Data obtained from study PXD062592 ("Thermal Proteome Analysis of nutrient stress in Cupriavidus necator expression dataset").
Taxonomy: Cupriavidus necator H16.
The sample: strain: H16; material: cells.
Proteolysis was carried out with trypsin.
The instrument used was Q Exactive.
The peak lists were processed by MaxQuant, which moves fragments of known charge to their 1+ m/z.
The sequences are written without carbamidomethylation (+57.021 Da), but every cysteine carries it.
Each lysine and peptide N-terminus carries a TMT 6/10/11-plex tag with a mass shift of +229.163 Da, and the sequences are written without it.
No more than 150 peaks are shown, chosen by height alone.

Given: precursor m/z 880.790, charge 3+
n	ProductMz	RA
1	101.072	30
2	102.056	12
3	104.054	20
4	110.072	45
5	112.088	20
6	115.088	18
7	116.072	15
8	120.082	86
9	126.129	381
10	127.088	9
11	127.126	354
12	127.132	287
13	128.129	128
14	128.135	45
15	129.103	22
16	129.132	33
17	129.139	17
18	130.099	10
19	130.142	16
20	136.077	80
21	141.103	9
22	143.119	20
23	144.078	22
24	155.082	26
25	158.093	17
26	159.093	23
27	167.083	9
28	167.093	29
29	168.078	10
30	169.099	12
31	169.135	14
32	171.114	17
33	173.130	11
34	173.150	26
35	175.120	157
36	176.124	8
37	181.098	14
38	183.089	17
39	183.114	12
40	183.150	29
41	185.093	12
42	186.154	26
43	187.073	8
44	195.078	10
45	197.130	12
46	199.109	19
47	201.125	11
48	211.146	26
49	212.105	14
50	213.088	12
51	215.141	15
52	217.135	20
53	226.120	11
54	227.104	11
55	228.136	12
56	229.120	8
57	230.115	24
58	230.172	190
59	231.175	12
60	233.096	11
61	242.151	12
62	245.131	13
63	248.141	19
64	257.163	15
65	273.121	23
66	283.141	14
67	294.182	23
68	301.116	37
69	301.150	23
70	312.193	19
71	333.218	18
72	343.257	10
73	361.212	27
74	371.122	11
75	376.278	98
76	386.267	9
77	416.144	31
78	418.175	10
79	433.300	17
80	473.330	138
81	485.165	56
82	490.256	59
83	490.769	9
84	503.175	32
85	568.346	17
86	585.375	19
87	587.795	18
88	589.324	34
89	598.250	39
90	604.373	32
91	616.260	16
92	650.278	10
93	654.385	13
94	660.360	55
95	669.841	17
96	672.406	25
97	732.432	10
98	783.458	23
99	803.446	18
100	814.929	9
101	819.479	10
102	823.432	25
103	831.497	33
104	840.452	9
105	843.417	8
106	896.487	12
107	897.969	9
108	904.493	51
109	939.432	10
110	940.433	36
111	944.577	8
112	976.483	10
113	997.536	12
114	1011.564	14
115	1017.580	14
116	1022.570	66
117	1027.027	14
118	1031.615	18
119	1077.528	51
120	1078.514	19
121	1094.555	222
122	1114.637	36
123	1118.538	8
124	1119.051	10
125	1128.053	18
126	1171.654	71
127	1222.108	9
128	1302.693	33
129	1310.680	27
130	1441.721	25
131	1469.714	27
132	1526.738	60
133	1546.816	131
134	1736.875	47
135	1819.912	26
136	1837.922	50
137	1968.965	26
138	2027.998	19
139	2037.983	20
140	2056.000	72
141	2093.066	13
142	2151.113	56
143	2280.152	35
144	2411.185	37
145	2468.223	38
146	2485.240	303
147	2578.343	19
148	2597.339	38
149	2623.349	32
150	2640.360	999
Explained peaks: 2640.36 prec | 126.13 reporter ion | 127.13 reporter ion | 127.13 reporter ion | 1094.56 b7 | 230.17 whole tag | 175.12 y1 | 1546.82 y14 | 128.13 reporter ion | 120.08 Imm-F | 136.08 Imm-Y | 2056.00 b16 | 1171.65 y11 | 1526.74 b11 | 490.26 b2 | 2151.11 y19 | 660.36 b4 | 904.49 y8 | 1077.53 b7-NH3 | 1837.92 b14 | 1736.88 b13 | 128.14 reporter ion | 1114.64 y10 | 2280.15 y20 | 589.32 b3 | 1302.69 y12 | 129.13 reporter ion | 1469.71 b10 | 361.21 b1 | 1968.97 b15 | 1819.91 b14-H2O | 823.43 b5 | 672.41 y6 | 1441.72 a10 | 294.18 internal PLT-H2O | 112.09 Imm-R-NH3 | 2037.98 b16-H2O | 104.05 Imm-M | 2028.00 a16 | 585.38 y5 | 312.19 internal PLT | 587.80 b8-NH3(2+) | 803.45 y7 | 333.22 a1 | 129.14 reporter ion | 568.35 y5-NH3 | 669.84 b9(2+) | 158.09 y1-NH3 | 130.14 reporter ion | 257.16 y2-NH3 | 1017.58 y9 | 102.06 Imm-E | 231.18 whole tag M+1 | 1118.54 b18-H2O(2+) | 176.12 y1 M+1
Proposed peptides:
* MEVAYRDPFMGPLTMSPTLVR (prob. 99%)
Mods: only the fixed ones | Molecular formula: C115[13C]4H191N28[15N]O32S3 | Bonds covered: 15 of 20 | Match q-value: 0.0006 | Precursor neutral mass: 2639.348 Da